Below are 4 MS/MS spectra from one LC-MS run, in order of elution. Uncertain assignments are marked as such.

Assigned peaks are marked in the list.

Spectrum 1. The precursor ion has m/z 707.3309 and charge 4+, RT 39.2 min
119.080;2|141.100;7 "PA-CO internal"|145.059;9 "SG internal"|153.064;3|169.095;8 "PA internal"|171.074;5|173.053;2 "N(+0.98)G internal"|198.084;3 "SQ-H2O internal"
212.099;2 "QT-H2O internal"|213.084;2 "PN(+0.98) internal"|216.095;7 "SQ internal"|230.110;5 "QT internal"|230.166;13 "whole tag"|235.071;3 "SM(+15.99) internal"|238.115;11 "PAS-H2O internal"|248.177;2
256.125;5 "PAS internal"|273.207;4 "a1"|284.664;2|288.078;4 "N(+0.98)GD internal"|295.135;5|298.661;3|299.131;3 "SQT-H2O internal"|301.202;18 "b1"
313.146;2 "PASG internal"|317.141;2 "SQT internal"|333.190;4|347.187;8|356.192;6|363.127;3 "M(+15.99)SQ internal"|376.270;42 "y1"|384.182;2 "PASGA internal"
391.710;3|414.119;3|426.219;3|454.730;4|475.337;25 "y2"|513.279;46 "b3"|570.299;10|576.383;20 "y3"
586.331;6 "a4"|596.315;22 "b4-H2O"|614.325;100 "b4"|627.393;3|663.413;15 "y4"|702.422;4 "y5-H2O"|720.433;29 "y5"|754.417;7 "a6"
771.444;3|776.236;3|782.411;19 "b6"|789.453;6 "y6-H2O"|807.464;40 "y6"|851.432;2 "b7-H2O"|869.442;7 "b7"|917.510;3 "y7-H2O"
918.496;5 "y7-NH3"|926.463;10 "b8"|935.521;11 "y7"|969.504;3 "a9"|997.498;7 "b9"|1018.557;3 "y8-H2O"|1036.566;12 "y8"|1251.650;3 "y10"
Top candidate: (+229.16)-APN(+0.98)TPASGAN(+0.98)GDGSM(+15.99)SQTQSGSTVK(+229.16), 0.95

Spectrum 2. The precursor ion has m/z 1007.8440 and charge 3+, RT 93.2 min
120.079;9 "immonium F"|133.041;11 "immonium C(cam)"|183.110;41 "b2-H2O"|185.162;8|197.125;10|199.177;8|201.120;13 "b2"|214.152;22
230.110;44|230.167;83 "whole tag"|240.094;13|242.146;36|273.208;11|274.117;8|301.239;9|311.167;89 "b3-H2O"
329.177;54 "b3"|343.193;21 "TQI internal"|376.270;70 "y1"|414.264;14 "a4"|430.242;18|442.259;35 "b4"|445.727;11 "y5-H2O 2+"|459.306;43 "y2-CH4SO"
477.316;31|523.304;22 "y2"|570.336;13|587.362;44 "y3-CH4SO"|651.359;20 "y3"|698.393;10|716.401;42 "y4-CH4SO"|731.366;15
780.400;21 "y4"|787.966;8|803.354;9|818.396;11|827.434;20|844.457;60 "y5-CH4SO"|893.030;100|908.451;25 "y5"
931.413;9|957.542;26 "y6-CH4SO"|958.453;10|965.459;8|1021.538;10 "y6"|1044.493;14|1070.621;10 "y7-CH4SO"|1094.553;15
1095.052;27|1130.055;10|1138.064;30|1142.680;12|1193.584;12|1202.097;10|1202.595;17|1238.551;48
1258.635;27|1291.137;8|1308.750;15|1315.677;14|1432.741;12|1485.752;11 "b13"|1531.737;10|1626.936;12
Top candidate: VTQILQSPAFREDLEC(+57.02)LIQEQM(+15.99)K(+229.16), 0.90

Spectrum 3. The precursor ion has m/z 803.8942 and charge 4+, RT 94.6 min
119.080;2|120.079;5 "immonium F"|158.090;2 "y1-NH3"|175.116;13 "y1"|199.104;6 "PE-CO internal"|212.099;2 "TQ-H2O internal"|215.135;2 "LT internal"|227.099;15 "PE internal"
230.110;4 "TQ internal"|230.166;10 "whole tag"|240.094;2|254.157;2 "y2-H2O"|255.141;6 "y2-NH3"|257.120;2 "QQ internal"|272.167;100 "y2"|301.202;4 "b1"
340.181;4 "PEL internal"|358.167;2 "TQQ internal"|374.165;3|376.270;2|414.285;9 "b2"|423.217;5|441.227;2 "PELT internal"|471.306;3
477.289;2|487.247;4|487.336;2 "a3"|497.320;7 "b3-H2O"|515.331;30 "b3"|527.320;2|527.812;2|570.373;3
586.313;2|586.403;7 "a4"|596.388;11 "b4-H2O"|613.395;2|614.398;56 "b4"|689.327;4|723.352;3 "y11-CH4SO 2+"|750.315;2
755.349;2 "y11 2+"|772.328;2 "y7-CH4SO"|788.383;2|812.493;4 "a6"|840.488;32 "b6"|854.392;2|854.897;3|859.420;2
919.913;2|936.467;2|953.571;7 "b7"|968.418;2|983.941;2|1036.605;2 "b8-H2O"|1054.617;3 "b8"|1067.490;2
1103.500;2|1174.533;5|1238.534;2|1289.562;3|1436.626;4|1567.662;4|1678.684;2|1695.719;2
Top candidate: (+229.16)-ALTVPELTQQMFDAK(+229.16)NMM(+15.99)AAC(+57.02)DPR, 0.15 / (+229.16)-ALTVPELTQQMFDAK(+229.16)NM(+15.99)MAAC(+57.02)DPR, 0.15 / (+229.16)-ALTVPELTQQMFDSK(+229.16)NMMAAC(+57.02)DPR, 0.05

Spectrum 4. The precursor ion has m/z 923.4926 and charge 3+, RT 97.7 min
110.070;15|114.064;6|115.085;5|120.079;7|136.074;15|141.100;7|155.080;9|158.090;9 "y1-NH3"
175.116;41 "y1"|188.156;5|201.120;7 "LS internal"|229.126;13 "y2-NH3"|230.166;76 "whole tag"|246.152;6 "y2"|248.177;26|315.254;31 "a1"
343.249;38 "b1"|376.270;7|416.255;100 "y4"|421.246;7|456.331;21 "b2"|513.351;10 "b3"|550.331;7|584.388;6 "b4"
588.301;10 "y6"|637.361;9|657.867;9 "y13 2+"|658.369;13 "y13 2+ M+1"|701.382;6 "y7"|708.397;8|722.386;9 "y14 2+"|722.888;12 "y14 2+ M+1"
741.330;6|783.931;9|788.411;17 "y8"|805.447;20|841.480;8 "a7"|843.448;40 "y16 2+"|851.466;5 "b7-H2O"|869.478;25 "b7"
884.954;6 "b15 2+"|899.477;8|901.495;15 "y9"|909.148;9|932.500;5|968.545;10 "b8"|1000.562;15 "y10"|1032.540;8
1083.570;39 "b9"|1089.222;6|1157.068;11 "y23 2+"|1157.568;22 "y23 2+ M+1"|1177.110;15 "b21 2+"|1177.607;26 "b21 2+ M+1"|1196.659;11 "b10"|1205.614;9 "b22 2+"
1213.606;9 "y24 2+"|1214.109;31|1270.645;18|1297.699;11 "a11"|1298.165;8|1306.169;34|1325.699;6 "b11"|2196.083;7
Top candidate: (+229.16)-ILGADTS(-18.01)VDLEETGRVLSIGDGIAR, 0.35 / (+229.16)-ILGADT(-18.01)SVDLEETGRVLSIGDGIAR, 0.35 / (+229.16)-ILGAD(-18.01)TSVDLEETGRVLSIGDGIAR, 0.20
The doubt is over which residue is modified.

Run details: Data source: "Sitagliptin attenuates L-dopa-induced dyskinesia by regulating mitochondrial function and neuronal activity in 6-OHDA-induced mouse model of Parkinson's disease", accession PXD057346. The specimen is from Mus musculus. Sample details: run type: fraction series; material: striatum; mixed conditions: vehicle + L-dopa and sitagliptin + L-dopa; fraction: fraction 01. The proteins had been digested by trypsin. The instrument was Orbitrap Exploris 240, and the fragmentation method was HCD.